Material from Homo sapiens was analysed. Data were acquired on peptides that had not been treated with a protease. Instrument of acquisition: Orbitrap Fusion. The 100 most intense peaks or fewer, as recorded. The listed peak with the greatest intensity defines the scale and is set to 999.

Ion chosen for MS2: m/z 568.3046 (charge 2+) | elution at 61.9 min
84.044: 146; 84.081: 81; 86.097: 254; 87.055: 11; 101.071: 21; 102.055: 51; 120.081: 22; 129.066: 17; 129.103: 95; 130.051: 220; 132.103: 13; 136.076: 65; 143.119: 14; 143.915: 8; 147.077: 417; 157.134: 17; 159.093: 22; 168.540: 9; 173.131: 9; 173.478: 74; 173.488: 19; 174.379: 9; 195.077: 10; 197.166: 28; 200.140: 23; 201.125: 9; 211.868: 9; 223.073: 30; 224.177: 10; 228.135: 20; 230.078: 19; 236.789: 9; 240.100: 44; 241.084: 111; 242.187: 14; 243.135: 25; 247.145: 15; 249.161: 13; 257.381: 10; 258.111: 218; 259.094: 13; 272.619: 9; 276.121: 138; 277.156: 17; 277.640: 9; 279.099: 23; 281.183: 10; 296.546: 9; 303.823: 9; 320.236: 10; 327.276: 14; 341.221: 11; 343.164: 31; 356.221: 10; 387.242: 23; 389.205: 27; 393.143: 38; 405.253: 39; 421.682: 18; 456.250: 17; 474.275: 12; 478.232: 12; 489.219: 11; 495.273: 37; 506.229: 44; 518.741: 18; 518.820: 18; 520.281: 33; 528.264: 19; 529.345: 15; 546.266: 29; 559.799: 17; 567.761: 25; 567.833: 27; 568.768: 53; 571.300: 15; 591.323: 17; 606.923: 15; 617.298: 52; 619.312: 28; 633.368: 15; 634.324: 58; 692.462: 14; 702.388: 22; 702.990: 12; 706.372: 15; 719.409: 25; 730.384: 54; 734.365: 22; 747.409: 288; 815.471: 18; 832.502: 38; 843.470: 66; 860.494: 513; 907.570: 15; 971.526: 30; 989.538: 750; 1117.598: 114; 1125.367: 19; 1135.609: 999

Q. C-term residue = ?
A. Q (glutamine).

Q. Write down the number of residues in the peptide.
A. Length: 9 residues.

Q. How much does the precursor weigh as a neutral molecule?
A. First m/z − 1.00728, then × 2: 1134.595 Da.

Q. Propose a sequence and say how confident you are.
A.
1. KLYDNLLEQ - 99%

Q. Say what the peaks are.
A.
* 1135.609 = parent
* 989.538 = b8
* 860.494 = b7
* 147.077 = y1
* 747.409 = b6
* 86.097 = L/I immonium
* 130.051 = y1-NH3
* 258.111 = y2-H2O
* 84.044 = E-H2O immonium
* 276.121 = y2
* 84.081 = K-NH3 immonium
* 843.470 = b7-NH3
* 136.076 = Y immonium
* 634.324 = b5
* 730.384 = b6-NH3
* 617.298 = b5-NH3
* 102.055 = E immonium
* 506.229 = internal LYDN
* 405.253 = b3
* 393.143 = internal YDN
* 832.502 = a7
* 495.273 = b8²⁺
* 520.281 = b4
* 343.164 = internal DNL
* 971.526 = b8-H2O
* 389.205 = y3
* 243.135 = internal LE
* 719.409 = a6
* 200.140 = internal NL-CO
* 279.099 = internal YD
* 387.242 = b3-H2O
* 101.071 = Q immonium
* 228.135 = internal NL
* 230.078 = internal DN
* 129.066 = y1-H2O
* 456.250 = internal DNLL
* 559.799 = parent-NH3²⁺
* 277.156 = internal LY
* 242.187 = b2
* 259.094 = y2-NH3
* 249.161 = internal LY-CO
* 341.221 = internal NLL
* 87.055 = N immonium
* 224.177 = b2-H2O
* 356.221 = internal LLE

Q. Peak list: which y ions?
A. y1, y2 and y3.